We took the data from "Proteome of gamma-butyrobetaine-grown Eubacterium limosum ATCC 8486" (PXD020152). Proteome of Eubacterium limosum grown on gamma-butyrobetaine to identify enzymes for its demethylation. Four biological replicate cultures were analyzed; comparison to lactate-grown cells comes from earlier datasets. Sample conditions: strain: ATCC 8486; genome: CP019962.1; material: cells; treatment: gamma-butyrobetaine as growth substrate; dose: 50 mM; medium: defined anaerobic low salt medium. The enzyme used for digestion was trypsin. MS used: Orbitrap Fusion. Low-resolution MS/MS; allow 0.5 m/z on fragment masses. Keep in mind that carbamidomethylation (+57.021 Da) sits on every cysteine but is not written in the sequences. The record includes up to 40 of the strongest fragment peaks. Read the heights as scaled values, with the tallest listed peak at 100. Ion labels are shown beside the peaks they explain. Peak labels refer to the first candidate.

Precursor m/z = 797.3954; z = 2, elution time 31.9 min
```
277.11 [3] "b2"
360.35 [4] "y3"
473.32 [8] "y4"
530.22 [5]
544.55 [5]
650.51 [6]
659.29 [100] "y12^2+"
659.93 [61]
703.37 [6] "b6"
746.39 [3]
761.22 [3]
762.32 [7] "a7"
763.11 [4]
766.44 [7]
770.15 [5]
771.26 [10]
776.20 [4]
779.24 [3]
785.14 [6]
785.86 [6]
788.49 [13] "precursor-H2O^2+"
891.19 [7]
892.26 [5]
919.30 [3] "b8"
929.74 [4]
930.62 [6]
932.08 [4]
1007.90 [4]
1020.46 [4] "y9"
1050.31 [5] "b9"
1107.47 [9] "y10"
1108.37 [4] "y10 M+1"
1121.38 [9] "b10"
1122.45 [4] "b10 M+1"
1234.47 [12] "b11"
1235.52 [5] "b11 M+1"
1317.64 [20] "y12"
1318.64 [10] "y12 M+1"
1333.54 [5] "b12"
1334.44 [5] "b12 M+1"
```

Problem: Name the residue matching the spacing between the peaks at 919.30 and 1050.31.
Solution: The peaks are 131.01 apart, matching methionine (M) with residue mass 131.04.

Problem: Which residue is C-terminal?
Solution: That is lysine (K).

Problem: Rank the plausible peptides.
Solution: {"FEPLSESEMALVNK": "99%"}

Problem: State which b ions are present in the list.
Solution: b2, b6, b8, b9, b10, b11 and b12.

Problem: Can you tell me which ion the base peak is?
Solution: Ion y12^2+ is the peak at m/z 659.29: the last 12 residues (PLSESEMALVNK), charge 2+.

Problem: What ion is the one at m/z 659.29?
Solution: m/z 659.29, ion y12^2+, the last 12 residues (PLSESEMALVNK), charge 2+.